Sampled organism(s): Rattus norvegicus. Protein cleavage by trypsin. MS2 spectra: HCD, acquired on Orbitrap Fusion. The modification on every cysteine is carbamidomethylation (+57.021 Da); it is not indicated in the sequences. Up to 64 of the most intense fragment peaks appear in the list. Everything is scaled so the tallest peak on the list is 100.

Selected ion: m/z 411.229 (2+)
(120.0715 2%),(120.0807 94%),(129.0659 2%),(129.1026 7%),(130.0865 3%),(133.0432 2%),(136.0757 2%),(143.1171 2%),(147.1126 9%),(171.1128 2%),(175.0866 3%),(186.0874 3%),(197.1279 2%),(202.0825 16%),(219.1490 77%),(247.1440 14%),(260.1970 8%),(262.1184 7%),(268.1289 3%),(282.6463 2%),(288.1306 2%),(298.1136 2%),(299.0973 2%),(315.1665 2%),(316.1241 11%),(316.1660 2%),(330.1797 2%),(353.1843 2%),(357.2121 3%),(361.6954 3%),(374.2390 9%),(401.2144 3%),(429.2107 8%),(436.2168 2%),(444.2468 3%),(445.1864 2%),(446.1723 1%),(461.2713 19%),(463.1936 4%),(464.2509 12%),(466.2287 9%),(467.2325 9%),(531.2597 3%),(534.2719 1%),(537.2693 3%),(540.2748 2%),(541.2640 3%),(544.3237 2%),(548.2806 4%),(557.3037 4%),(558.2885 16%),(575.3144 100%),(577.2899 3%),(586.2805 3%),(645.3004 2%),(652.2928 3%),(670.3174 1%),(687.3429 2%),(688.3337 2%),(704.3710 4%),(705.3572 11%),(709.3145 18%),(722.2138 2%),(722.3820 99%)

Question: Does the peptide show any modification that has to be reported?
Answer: None.

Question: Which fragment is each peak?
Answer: 147.1126 [y(1)], 260.1970 [y(2)], 374.2390 [y(3)], 461.2713 [y(4)], 575.3144 [y(5)], 722.3820 [y(6)], 361.6954 [y(6)(2+)], 247.1440 [b(2)], 129.1026 [y(1)-18], 130.0865 [y(1)-17], 357.2121 [y(3)-17], 444.2468 [y(4)-17], 557.3037 [y(5)-18], 558.2885 [y(5)-17], 704.3710 [y(6)-18], 705.3572 [y(6)-17], 353.1843 [y(6)-17(2+)], 219.1490 [a(2)], 202.0825 [int NS], 262.1184 [int FN], 298.1136 [int NSN-18], 315.1665 [int SNL], 316.1241 [int NSN], 429.2107 [int NSNL], 463.1936 [int FNSN], 120.0807 [immonium F]

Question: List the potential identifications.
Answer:
#1 VFNSNLK 0.99